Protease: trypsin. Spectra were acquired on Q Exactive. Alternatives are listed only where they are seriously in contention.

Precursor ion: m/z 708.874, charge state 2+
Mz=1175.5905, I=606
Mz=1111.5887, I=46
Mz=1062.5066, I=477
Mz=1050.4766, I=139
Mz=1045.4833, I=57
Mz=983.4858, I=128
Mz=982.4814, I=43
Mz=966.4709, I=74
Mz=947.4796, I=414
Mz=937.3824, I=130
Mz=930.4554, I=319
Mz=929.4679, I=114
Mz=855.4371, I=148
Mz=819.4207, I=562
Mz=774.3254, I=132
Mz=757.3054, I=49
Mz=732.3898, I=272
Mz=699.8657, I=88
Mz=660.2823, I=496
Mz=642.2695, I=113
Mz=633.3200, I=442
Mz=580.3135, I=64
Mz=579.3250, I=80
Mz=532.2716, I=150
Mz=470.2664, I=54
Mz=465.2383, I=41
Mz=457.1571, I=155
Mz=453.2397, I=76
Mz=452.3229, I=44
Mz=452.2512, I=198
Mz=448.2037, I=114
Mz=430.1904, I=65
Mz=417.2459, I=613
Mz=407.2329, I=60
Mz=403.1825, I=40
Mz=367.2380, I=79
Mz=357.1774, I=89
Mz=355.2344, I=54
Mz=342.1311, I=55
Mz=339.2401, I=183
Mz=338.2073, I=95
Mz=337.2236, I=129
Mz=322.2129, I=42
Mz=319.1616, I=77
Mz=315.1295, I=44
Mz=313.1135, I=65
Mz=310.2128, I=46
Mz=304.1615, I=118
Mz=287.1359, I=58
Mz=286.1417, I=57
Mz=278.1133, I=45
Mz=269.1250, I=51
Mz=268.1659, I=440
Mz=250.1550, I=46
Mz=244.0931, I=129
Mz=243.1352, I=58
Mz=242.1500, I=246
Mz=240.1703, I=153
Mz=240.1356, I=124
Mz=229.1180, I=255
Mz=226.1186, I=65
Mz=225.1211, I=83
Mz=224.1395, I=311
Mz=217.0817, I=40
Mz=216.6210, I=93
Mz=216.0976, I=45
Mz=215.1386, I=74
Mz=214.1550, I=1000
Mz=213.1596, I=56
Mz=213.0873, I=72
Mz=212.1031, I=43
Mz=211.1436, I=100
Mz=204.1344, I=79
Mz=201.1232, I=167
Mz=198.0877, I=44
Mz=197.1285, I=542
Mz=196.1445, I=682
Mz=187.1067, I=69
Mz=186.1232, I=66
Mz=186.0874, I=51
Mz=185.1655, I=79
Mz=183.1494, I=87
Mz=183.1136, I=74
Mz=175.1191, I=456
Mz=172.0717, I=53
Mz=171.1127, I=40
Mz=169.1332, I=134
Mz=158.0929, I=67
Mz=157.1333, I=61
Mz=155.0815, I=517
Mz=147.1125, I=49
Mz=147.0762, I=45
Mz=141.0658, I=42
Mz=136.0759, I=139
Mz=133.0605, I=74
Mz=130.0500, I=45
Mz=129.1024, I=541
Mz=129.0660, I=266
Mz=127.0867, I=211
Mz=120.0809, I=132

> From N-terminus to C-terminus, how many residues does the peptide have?
Residue count: 12.

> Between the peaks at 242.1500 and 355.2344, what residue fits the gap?
The residue matching the gap of 113.0844 is leucine or isoleucine (L/I), residue mass 113.0841.

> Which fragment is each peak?
- y1-NH3, 158.0929
- y1, 175.1191
- int. VT-H2O, 183.1136
- int. SV, 187.1067
- int. QS-H2O, 198.0877
- int. VT, 201.1232
- a2, 214.1550
- int. IE-CO, 215.1386
- int. QS, 216.0976
- int. TD, 217.0817
- b2-H2O, 224.1395
- b2-NH3, 225.1211
- int. LD, 229.1180
- b2, 242.1500
- int. IE, 243.1352
- int. DQ, 244.0931
- y2-NH3, 287.1359
- y2, 304.1615
- b3-H2O, 337.2236
- b3-NH3, 338.2073
- b3, 355.2344
- int. LDQ, 357.1774
- int. SVTD, 403.1825
- y3, 417.2459
- int. DQSV, 430.1904
- b4-H2O, 452.2512
- y8-H2O^2, 465.2383
- y4, 532.2716
- b5-H2O, 580.3135
- y5, 633.3200
- prec-H2O^2, 699.8657
- y6, 732.3898
- y7, 819.4207
- y8-H2O, 929.4679
- y8-NH3, 930.4554
- y8, 947.4796
- b9-H2O, 982.4814
- y9-NH3, 1045.4833
- y9, 1062.5066
- y10, 1175.5905

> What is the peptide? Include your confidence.
QILDQSVTDIER
Conf.: very likely, 90%
Other possibilities: none found